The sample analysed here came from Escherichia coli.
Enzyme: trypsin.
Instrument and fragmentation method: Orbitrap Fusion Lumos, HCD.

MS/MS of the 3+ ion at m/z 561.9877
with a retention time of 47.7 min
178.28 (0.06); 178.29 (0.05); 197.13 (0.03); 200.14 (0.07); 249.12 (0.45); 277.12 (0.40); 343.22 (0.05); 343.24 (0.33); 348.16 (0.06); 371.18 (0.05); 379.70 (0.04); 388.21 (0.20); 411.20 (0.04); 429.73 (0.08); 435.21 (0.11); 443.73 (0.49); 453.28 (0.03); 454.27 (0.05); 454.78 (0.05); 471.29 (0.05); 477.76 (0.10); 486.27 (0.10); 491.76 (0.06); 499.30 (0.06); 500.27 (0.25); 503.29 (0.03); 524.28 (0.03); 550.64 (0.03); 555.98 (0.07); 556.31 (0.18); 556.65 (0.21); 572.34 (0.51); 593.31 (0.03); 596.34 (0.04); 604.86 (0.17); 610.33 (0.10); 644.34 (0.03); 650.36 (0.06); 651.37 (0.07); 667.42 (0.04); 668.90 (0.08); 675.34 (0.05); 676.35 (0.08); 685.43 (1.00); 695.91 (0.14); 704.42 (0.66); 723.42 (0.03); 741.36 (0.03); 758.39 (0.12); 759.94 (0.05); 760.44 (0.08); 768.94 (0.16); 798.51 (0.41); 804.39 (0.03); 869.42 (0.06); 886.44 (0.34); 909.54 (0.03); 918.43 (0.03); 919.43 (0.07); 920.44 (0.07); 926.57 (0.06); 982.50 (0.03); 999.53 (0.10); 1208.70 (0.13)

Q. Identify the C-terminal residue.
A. It is lysine (K).

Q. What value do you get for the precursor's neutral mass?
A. The value is 1682.941 Da, the product of (m/z − 1.00728) and 3.

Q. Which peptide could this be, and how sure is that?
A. FEAKPANQLLTQPVK (almost certain)

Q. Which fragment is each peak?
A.
- y3, 343.24
- y4, 471.29
- y5, 572.34
- y6, 685.43
- y6++, 343.22
- y7, 798.51
- y8, 926.57
- y11, 1208.70
- y11++, 604.86
- y12++, 668.90
- y13++, 704.42
- y14++, 768.94
- b2, 277.12
- b3, 348.16
- b6, 644.34
- b7, 758.39
- b7++, 379.70
- b8, 886.44
- b8++, 443.73
- b9, 999.53
- b9++, 500.27
- y4-H2O, 453.28
- y4-NH3, 454.27
- y6-H2O, 667.42
- y8-NH3, 909.54
- y8-H2O++, 454.78
- y11-NH3++, 596.34
- y13-NH3++, 695.91
- y14-H2O++, 759.94
- y14-NH3++, 760.44
- b7-NH3, 741.36
- b7-NH3++, 371.18
- b8-NH3, 869.42
- b8-NH3++, 435.21
- b9-NH3, 982.50
- b9-NH3++, 491.76
- a2, 249.12
- prec-H2O+++, 555.98
- prec-NH3+++, 556.31
- internal PV, 197.13
- internal AK, 200.14
- internal PANQ, 411.20
- internal PANQL, 524.28
- prec-NH3+++ iso1, 556.65
Probable second peptide in the scan: HLNATIINEGDINTR, charge 3, m/z 560.96; its peaks: y4 503.29, b6 650.36, y6 675.34, y7 804.39, y8 918.43